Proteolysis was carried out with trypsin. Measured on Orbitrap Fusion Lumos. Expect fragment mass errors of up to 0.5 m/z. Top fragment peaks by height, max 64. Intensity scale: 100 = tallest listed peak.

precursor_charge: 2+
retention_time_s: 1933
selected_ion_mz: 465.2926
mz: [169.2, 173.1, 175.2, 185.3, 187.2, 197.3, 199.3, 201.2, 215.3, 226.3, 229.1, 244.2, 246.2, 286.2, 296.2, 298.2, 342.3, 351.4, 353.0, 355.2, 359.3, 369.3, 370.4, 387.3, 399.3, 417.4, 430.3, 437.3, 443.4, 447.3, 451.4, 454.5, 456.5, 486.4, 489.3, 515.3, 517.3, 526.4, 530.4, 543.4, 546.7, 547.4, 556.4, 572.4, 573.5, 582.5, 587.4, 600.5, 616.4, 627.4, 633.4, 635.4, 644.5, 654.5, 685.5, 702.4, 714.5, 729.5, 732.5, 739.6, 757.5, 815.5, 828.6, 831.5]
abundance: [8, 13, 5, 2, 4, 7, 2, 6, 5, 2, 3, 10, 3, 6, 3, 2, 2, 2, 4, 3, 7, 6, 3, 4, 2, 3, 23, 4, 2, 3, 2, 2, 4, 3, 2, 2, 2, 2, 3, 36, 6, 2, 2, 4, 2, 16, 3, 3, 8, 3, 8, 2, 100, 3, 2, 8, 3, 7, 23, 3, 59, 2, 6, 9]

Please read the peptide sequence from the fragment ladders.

For the precursor at m/z 465.2926 in charge state 2+, the neutral mass is 928.571 Da.

y ladder from the C-terminus, baseline water + proton = 19.018:
y1 175.2: +156.2 = R
y2 246.2: +71.0 = A
y3 359.3: +113.1 = L/I
y4 430.3: +71.0 = A
y5 543.4: +113.1 = L/I
y6 644.5: +101.1 = T
y7 757.5: +113.0 = L/I
y8 828.6: +71.1 = A
From the last y ion to the intact peptide (MH+): 101.0 = T

We read the b series from the N-terminus, starting from a proton (1.007):
b2 173.1: +172.1 = possibly A + T, or D + G
b3 286.2: +113.1 = L/I
b4 387.3: +101.1 = T

The matched peptide reads TAITLALAR and has a calculated mass of 928.571 Da. These steps cannot tell L from I.

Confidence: high
Peak identities: 175.2 [y1 +R], 246.2 [y2 +A], 359.3 [y3 +L], 430.3 [y4 +A], 543.4 [y5 +L], 644.5 [y6 +T], 757.5 [y7 +I], 828.6 [y8 +A], 173.1 [b2 +TA], 286.2 [b3 +I], 387.3 [b4 +T], 229.1 [y2-17], 342.3 [y3-17], 526.4 [y5-17], 627.4 [y6-17], 739.6 [y7-18], 369.3 [b4-18]